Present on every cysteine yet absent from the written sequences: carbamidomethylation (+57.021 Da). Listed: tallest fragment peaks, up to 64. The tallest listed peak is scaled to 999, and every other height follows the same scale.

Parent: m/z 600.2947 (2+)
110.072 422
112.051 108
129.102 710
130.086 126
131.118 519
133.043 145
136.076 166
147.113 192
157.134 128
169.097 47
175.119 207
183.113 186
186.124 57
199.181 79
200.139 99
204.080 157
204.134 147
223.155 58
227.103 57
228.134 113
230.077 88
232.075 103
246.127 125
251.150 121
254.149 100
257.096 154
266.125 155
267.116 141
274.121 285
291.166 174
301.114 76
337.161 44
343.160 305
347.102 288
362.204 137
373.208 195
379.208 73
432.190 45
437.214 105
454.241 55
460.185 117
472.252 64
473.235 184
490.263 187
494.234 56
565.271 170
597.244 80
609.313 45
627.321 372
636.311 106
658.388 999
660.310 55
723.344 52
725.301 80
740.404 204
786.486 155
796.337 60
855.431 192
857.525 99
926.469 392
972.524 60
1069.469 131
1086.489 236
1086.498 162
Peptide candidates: {"ICADIHQASGK": "99%"}
Molecular formula: C49H82N16O17S | Monoisotopic mass: 1198.5765 Da | Mass error: -1.3 ppm | Matched intensity: 48% | Backbone bonds with an ion: 10 of 10 | Precursor neutral mass: 1198.575 Da
Fragment assignments:
imm(H) 110.072
y1-H2O 129.102
y1-NH3 130.086
imm(C(cam)) 133.043
y1 147.113
y2-H2O 186.124
y2 204.134
a2 246.127
b2 274.121
y3 291.166
internal HQA 337.161
internal CAD 347.102
y4 362.204
internal IHQ 379.208
a4 432.190
internal ADIH 437.214
b4 460.185
y5-H2O 472.252
y5-NH3 473.235
y5 490.263
internal DIHQ 494.234
y6-H2O 609.313
y6 627.321
y7 740.404
y8 855.431
y9 926.469
y10-NH3 1069.469
y10 1086.498

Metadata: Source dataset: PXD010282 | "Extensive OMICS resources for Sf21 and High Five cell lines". The study's record names Spodoptera frugiperda and Trichoplusia ni. The protease here was trypsin. Note that fragments of known charge are reported as if singly charged.